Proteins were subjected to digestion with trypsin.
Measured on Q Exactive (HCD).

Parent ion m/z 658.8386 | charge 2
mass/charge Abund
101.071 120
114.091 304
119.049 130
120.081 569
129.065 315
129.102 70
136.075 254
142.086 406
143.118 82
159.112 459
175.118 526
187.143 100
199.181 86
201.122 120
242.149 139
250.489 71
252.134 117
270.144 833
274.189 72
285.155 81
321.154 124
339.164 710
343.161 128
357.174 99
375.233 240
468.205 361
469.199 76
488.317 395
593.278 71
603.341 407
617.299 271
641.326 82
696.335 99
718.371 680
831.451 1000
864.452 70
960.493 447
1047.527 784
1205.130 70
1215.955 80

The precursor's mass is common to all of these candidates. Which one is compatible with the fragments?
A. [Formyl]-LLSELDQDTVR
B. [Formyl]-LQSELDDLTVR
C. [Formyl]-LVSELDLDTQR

Pick B, [Formyl]-LQSELDDLTVR. b and y ion matches: 4 for A, 12 for B and 2 for C.

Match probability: 0.90
Marked peaks: 101.071 immonium Q, 114.091 a1, 142.086 b1, 175.118 y1, 201.122 internal TV, 242.149 a2, 252.134 b2-H2O, 270.144 b2, 274.189 y2, 339.164 b3-H2O, 357.174 b3, 375.233 y3, 468.205 b4-H2O, 488.317 y4, 603.341 y5, 718.371 y6, 831.451 y7, 960.493 y8, 1047.527 y9